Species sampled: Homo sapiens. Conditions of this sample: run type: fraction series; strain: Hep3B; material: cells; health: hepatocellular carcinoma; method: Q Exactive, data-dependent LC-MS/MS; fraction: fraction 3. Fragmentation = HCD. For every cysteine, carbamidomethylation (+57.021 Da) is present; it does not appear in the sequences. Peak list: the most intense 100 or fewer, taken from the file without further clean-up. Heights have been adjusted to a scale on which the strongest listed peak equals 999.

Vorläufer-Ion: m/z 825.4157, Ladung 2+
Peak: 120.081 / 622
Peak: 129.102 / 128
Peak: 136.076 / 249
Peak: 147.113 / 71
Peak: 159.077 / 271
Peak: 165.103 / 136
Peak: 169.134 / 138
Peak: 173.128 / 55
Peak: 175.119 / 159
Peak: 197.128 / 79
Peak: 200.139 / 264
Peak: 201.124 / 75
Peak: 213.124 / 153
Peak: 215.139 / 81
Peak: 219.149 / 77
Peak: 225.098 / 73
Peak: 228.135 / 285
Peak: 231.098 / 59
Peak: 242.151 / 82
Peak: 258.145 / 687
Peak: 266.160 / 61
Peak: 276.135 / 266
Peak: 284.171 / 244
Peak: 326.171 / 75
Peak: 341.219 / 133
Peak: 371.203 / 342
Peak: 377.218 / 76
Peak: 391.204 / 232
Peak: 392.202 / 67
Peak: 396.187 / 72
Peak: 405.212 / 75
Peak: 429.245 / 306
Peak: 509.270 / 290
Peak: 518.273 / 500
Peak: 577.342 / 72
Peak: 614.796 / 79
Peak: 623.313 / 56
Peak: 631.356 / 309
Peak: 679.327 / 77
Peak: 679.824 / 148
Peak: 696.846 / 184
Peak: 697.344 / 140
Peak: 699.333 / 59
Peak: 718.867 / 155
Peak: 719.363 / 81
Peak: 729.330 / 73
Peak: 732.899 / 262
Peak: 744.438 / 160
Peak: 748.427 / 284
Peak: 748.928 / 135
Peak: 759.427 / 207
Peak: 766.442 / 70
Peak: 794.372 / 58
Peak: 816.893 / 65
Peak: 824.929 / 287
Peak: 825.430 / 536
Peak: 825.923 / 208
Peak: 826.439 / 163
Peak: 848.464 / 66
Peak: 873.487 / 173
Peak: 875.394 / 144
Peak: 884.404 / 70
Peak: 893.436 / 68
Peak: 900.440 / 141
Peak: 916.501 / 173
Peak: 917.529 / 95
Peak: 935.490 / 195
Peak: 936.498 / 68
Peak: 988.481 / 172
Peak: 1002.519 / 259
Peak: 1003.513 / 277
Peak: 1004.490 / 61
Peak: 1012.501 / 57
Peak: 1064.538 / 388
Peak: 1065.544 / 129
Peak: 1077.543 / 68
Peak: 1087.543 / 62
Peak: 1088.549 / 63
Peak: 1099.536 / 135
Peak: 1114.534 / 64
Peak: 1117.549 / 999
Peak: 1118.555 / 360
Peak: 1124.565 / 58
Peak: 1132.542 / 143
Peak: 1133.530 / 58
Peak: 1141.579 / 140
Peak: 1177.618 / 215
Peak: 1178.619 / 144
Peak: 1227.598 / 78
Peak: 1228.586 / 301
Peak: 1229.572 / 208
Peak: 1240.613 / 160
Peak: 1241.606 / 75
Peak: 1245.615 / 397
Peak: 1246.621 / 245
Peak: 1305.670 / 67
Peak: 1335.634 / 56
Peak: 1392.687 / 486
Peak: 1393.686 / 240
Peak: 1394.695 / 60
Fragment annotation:
y(9): 1117.549
b(3): 258.145
imm(F): 120.081
y(4): 518.273
y(11): 1392.687
y(10): 1245.615
y(9) isotope: 1118.555
y(3): 371.203
y(5): 631.356
y(10)-NH3: 1228.586
b(2): 159.077
internal-FQ: 276.135
y(8): 1002.519
y(10) isotope: 1246.621
y(2): 284.171
y(11) isotope: 1393.686
y(11)++: 696.846
y(7): 873.487
y(6): 744.438
b(10): 1132.542
y(11)++ isotope: 697.344
y(9)-H2O: 1099.536
y(1)-H2O: 129.102
y(10)-NH3++: 614.796
y(10)-H2O: 1227.598
a(4): 377.218
b(4): 405.212
internal-SH: 225.098
y(1): 147.113
precursor-NH3++: 816.893
b(10)-H2O: 1114.534
y(2)-H2O: 266.160
y(11) 2nd isotope: 1394.695
y(10)++: 623.313
Ranked matches:
* TGVFQDEELLFSHK | 0.99
Elemental formula: C75H112N18O24; Calculated monoisotopic mass: 1648.8097 Da; Precursor mass error: +4.3 ppm; Share of listed intensity explained: 47%; Observed mass: 1648.817 Da; Residues the ladder does not order: T1-G2